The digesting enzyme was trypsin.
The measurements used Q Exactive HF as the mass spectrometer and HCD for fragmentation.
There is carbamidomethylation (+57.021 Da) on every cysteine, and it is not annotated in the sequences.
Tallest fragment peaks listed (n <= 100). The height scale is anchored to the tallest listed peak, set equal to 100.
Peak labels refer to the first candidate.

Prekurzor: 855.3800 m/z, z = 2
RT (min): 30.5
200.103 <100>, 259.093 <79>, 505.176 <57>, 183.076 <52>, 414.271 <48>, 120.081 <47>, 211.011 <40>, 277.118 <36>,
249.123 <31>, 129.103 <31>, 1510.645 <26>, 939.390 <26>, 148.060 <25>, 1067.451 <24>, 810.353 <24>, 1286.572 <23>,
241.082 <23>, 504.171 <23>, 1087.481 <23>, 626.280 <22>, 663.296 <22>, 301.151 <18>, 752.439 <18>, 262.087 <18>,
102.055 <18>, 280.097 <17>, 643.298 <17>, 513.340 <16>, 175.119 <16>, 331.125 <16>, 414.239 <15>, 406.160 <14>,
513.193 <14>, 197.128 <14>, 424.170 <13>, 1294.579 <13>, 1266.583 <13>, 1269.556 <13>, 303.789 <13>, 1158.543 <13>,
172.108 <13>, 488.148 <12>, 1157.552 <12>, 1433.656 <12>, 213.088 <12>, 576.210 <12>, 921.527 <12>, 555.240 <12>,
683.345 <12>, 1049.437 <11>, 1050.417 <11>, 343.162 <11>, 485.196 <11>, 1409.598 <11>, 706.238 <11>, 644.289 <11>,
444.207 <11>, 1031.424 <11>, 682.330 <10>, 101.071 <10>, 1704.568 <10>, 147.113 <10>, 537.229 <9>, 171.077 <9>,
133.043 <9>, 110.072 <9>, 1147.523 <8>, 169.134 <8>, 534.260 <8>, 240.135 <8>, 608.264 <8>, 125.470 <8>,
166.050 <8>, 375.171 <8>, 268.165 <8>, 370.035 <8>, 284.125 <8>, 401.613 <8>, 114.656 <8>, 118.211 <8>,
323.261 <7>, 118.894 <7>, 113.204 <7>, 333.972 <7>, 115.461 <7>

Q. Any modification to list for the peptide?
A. None to report.

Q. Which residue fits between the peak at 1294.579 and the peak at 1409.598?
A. Gap of 115.019 observed, consistent with residue mass 115.027 for aspartate (D).

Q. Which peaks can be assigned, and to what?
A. [(101.071, "imm. Q"), (102.055, "imm. E"), (120.081, "imm. F"), (148.060, "y1"), (172.108, "a2"), (183.076, "b2-17"), (200.103, "b2"), (249.123, "int. EF-28"), (259.093, "y2-18"), (277.118, "int. EF"), (284.125, "b3-17"), (301.151, "b3"), (331.125, "int. TDN"), (343.162, "int. DNL"), (406.160, "y3-18"), (424.170, "y3"), (444.207, "int. TDNL"), (513.193, "b5-17"), (626.280, "b6-17"), (643.298, "b6"), (810.353, "y6"), (939.390, "y7"), (1049.437, "y8-18"), (1050.417, "y8-17"), (1067.451, "y8"), (1157.552, "b10"), (1269.556, "b11-17"), (1286.572, "b11"), (1294.579, "y10"), (1409.598, "y11"), (1433.656, "b12"), (1510.645, "y12")]

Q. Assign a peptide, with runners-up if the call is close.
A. AQTDNLQEKEEFEE (99%)

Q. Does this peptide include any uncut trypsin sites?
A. Missed cleavages: 1; C-terminal to K9.

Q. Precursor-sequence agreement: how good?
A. The calculated m/z comes out at 855.3787, for an error of +1.6 ppm.